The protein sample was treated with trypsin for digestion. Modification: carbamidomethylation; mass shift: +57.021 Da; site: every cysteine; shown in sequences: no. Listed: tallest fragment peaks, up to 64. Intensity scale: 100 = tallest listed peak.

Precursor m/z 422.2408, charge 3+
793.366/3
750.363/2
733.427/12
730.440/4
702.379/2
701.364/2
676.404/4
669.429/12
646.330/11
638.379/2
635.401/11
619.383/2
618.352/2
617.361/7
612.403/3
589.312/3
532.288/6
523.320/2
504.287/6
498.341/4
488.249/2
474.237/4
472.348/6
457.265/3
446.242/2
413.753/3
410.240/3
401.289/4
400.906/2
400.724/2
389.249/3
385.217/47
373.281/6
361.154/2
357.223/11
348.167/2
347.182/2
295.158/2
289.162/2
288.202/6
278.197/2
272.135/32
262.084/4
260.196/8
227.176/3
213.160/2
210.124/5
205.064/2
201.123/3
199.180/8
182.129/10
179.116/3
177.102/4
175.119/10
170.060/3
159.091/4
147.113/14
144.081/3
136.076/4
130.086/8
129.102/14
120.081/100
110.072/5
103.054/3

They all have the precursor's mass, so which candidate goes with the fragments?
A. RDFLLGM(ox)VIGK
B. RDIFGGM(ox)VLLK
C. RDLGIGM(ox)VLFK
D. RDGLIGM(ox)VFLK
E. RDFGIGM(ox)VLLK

Answer B: RDIFGGM(ox)VLLK.

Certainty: firm, 99%
Peak labels: 147.11 -> y1, 260.20 -> y2, 373.28 -> y3, 472.35 -> y4, 619.38 -> y5, 676.40 -> y6, 733.43 -> y7, 272.14 -> b2, 385.22 -> b3, 532.29 -> b4, 589.31 -> b5, 295.16 -> b5^2, 646.33 -> b6, 793.37 -> b7, 129.10 -> y1-H2O, 130.09 -> y1-NH3, 612.40 -> y6-CH4SO, 669.43 -> y7-CH4SO, 357.22 -> a3, 400.91 -> parent-CH4SO^3, 199.18 -> int LL-CO, 205.06 -> int GM(ox), 213.16 -> int VL, 227.18 -> int LL, 262.08 -> int GGM(ox), 361.15 -> int GGM(ox)V, 120.08 -> immonium F